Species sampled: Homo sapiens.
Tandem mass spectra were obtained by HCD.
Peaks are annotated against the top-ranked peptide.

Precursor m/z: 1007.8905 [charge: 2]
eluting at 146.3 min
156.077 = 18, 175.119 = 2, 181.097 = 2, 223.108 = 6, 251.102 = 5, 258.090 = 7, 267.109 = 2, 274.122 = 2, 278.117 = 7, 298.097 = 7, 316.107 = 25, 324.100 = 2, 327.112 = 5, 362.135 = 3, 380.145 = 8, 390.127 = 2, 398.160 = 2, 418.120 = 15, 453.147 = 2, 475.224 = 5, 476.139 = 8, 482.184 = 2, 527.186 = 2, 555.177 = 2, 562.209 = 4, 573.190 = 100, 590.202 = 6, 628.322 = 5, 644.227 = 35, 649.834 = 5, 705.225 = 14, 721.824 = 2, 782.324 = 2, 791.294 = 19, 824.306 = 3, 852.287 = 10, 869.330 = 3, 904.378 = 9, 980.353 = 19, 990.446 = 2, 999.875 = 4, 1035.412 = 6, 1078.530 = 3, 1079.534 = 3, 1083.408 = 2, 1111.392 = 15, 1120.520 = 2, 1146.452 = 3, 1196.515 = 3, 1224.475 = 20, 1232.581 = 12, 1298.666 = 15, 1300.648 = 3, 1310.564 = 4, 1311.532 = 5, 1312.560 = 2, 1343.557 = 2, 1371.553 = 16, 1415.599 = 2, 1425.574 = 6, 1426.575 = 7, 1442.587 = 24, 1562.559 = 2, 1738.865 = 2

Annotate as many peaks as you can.
y1 +H 156.077; y2 +C[Carbamidomethyl] 316.107; y3 +C[Carbamidomethyl] 476.139; y4 +P 573.190; y5 +A 644.227; y6 +F 791.294; y7 +L 904.378; y8 +M 1035.412; y10 +FQ 1310.564; y11 +D 1425.574; b2 +YC[Carbamidomethyl] 324.100; b3 +E 453.147; b4 +H 590.202; b5 +D 705.225; b6 +F 852.287; b7 +Q 980.353; b8 +M 1111.392; b9 +L 1224.475; b10 +F 1371.553; b11 +A 1442.587; y2-H2O 298.097; y4-H2O 555.177; y9-NH3 1146.452; a4 562.209; a6 824.306; a10 1343.557; internal PC[Carbamidomethyl] 258.090; internal EH 267.109; internal PC[Carbamidomethyl]C[Carbamidomethyl] 418.120; y11 iso1 1426.575

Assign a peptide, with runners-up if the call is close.
YC[Carbamidomethyl]EHDFQMLFAPC[Carbamidomethyl]C[Carbamidomethyl]H (99%)

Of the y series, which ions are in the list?
y1, y2, y3, y4, y5, y6, y7, y8, y10 and y11.

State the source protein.
LIM and senescent cell antigen-like-containing domain protein 1 (LIMS1, P48059), residues 58 to 72.